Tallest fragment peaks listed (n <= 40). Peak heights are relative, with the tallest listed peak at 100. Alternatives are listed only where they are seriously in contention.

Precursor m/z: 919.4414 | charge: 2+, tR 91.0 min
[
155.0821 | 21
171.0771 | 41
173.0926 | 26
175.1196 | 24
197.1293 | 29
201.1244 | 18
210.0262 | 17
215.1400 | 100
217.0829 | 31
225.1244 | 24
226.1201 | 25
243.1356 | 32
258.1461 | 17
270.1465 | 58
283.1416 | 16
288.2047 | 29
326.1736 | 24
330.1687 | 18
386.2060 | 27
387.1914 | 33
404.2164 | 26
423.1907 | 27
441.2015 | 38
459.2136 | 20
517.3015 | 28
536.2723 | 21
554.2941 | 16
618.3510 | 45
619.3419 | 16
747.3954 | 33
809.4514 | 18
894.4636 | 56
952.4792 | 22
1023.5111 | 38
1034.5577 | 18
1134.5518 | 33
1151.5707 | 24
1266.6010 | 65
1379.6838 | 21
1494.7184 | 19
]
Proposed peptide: ELTDLN[+0.9840]QEFETLQEK
P(correct): 0.99
PTMs: deamidation on N6
Monoisotopic mass: 1836.8629 Da
Precursor mass error: +2.9 ppm
Explained intensity: 64%
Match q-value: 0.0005
Protein's organism: Homo sapiens
Labelled peaks:
mz,ion
404.22,y3
517.30,y4
618.35,y5
747.40,y6
894.46,y7
1023.51,y8
1151.57,y9
1266.60,y10
1379.68,y11
1494.72,y12
243.14,b2
459.21,b4
258.15,y2-18
386.21,y3-18
387.19,y3-17
1134.55,y9-17
225.12,b2-18
326.17,b3-18
441.20,b4-18
554.29,b5-18
215.14,a2
217.08,int TD
330.17,int LTD

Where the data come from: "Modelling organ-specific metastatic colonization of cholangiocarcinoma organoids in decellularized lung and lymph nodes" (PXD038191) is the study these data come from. The sample was taken from Homo sapiens. Sample details: material: decellularized lung tissue. Digestion: trypsin. The mass spectrometer used was Orbitrap Fusion Lumos, with HCD as the fragmentation method.